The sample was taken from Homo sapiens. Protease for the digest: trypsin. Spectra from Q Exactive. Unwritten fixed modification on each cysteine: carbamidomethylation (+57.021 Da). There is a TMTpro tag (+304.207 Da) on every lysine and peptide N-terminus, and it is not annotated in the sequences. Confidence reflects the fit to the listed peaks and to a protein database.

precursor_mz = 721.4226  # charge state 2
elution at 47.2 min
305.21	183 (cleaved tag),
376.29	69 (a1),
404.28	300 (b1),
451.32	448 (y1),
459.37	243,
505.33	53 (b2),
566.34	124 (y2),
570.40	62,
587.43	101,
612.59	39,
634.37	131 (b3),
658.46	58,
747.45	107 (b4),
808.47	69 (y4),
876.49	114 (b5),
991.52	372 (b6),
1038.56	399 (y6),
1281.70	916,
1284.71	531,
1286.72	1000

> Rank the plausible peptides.
VTELEDK
ID confidence: 99%

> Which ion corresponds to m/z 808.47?
m/z 808.47, ion y4, the last 4 residues (LEDK), charge 1+.